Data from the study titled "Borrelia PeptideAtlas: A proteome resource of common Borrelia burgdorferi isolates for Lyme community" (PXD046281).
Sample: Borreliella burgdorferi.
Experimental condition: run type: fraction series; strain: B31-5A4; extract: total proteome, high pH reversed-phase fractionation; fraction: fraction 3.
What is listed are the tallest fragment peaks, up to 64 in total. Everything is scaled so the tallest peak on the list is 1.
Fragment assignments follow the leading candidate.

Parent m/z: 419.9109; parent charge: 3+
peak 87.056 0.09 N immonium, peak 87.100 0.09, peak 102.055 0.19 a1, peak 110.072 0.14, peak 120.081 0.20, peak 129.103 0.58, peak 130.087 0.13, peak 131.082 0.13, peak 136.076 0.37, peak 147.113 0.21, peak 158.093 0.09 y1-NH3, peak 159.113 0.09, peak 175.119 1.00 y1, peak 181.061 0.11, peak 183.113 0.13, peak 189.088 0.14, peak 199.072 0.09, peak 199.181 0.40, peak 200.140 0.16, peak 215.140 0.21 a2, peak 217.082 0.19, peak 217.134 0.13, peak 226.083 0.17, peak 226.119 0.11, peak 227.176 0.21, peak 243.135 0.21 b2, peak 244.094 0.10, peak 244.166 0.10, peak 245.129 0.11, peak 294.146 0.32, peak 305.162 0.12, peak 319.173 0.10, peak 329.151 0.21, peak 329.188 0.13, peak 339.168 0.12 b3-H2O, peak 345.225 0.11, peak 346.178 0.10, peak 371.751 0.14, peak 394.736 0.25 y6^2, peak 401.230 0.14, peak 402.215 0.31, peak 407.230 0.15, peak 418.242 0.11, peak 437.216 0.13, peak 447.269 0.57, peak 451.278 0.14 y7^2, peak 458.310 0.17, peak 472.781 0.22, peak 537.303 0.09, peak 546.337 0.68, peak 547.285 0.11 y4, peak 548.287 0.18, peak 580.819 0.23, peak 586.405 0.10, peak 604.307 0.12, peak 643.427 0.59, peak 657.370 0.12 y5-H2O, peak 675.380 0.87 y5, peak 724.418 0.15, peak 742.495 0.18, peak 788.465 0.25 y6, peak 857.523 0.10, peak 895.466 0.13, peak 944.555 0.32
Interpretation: Q[Deamidated]LNLIKN[Deamidated]EKR
Estimated probability: 0.80
Alternative assignments: QLN[Deamidated]LIKN[Deamidated]EKR [0.20]
Observed mass: 1256.711 Da